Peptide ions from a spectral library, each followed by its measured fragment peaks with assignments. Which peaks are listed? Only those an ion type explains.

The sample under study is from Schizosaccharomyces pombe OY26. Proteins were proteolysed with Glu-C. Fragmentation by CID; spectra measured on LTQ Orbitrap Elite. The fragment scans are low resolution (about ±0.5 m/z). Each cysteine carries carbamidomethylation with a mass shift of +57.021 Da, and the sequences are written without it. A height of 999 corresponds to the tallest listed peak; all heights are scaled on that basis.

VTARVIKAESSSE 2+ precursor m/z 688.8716
<pre>
235.11, 69 <y2>;
409.20, 55 <y4>;
428.28, 221 <b4>;
499.26, 105 <a5>;
527.26, 206 <b5>;
609.19, 80 <y6>;
615.39, 86 <b12++>;
639.26, 98 <y12++>;
640.34, 999 <b6>;
641.37, 273 <b6 iso1>;
737.30, 271 <y7>;
738.38, 77 <y7 iso1>;
768.45, 720 <b7>;
769.47, 264 <b7 iso1>;
821.47, 167 <b8-H2O>;
839.48, 261 <b8>;
840.53, 128 <b8 iso1>;
850.27, 63 <y8>;
968.50, 367 <b9>;
969.53, 162 <b9 iso1>
</pre>
Confidence: very high, 99%